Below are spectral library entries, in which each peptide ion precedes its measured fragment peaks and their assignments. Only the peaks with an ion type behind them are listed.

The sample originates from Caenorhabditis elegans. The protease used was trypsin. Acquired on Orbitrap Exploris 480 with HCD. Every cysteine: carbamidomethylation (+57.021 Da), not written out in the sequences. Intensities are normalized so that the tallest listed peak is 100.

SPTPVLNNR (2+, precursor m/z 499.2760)
157.096 (rel. int. 26) [a2];
169.132 (rel. int. 7) [PV-CO internal];
171.112 (rel. int. 7) [PT-CO internal];
175.118 (rel. int. 7) [y1];
181.096 (rel. int. 3) [PT-H2O internal];
185.091 (rel. int. 32) [b2];
197.127 (rel. int. 6) [PV internal];
199.107 (rel. int. 8) [PT internal];
258.142 (rel. int. 2) [a3];
268.129 (rel. int. 3) [b3-H2O];
286.138 (rel. int. 12) [b3];
289.161 (rel. int. 2) [y2];
356.707 (rel. int. 35) [y6 2+];
398.225 (rel. int. 15) [y7-H2O 2+];
403.202 (rel. int. 8) [y3];
407.232 (rel. int. 6) [y7 2+];
455.758 (rel. int. 2) [y8 2+];
490.264 (rel. int. 2) [parent-H2O 2+];
516.286 (rel. int. 21) [y4];
615.353 (rel. int. 15) [y5];
695.382 (rel. int. 4) [y6-NH3];
712.406 (rel. int. 100) [y6];
795.444 (rel. int. 1) [y7-H2O];
813.454 (rel. int. 22) [y7];
823.433 (rel. int. 1) [b8]
Chance of being right: 99%